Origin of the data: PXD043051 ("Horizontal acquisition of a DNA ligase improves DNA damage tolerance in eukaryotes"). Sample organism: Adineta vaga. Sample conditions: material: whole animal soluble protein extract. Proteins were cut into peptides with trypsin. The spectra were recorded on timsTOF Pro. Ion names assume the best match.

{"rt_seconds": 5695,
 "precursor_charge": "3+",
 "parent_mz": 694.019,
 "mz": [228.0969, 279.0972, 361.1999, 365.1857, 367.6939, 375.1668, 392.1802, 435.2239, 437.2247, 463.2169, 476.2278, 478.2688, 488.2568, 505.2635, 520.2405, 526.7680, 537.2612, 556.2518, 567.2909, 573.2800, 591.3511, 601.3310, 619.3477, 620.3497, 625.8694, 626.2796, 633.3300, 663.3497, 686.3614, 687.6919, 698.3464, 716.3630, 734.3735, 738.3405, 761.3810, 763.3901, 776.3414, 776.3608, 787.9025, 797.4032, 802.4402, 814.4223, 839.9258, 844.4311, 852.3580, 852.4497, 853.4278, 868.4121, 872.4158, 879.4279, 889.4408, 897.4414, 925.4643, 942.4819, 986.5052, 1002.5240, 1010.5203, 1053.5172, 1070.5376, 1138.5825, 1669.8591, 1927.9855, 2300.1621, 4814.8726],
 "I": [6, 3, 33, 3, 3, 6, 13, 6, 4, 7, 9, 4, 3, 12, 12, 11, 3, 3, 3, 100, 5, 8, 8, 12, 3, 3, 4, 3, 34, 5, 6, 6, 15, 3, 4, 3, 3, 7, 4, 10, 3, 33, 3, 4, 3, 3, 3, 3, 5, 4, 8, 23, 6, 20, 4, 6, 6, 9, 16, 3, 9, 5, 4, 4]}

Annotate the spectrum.
y2 +WR (361.1999), y3 +D (476.2278), y4 +P (573.2800), y5 +I (686.3614), y6 +Q (814.4223), y7 +Q (942.4819), y8 +Q (1070.5376), y12(2+) (787.9025), b6 (619.3477), b7 +D (734.3735), b8 +Y (897.4414), b9 +I (1010.5203), b10 +Q (1138.5825), y4-17 (556.2518), y6-17 (797.4032), y7-17 (925.4643), y8-17 (1053.5172), y8-18(2+) (526.7680), y13-18 (1669.8591), b3-18 (228.0969), b4-18 (375.1668), b5-18 (488.2568), b6-18 (601.3310), b7-18 (716.3630), b8-18 (879.4279), a6 (591.3511), int DY (279.0972), int LDY (392.1802), int SSFL (435.2239), int LLDY (505.2635), int DYIQ (520.2405)

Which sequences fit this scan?
ASSFLLDYIQQQIPDWR, 99%

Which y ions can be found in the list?
y2, y3, y4, y5, y6, y7, y8 and y12.

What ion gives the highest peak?
m/z 573.2800 = y4; the last 4 residues (PDWR), charge 1+.